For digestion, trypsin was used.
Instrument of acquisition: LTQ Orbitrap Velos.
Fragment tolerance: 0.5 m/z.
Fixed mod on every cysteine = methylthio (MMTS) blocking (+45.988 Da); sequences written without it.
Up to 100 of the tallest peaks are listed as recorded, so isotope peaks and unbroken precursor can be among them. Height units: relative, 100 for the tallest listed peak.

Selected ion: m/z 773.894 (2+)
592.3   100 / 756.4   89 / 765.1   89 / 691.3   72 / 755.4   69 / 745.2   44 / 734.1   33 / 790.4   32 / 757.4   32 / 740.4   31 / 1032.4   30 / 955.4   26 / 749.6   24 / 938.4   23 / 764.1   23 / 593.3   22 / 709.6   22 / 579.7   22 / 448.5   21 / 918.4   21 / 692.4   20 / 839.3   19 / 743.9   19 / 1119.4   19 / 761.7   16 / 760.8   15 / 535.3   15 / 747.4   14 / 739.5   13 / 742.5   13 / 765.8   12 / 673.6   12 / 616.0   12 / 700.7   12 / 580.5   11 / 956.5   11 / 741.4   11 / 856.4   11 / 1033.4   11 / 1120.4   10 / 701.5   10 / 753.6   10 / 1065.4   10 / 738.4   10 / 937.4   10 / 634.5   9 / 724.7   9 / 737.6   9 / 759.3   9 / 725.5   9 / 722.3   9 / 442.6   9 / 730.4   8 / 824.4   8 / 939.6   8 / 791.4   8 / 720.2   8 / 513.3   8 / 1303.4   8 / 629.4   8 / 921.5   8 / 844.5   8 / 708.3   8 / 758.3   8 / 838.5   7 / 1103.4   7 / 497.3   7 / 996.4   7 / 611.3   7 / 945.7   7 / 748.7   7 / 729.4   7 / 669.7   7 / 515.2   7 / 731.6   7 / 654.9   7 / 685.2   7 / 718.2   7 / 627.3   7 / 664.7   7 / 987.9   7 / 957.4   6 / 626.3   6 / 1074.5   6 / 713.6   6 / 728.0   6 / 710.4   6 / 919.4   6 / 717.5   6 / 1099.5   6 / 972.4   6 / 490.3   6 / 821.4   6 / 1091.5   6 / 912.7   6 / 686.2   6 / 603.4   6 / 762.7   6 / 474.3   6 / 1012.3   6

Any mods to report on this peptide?
None.

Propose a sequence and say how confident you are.
LSENANQVVGSTTAR
Match probability: 99%

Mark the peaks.
b5-H2O: 497.3
b5: 515.2
y5: 535.3
y6: 592.3
y6 isotope: 593.3
b6-H2O: 611.3
b6: 629.4
y7: 691.3
y7 isotope: 692.4
y14++: 717.5
parent-H2O++: 765.1
y8: 790.4
y8 isotope: 791.4
b8-H2O: 838.5
b8-NH3: 839.3
b8: 856.4
y9: 918.4
y9 isotope: 919.4
b9-H2O: 937.4
b9-NH3: 938.4
b9: 955.4
b9 isotope: 956.5
y10: 1032.4
y10 isotope: 1033.4
b11: 1099.5

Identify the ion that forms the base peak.
The ion observed at m/z 592.3 is y6. It represents the last 6 residues (GSTTAR), charge 1+.

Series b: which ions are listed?
b5, b6, b8, b9 and b11.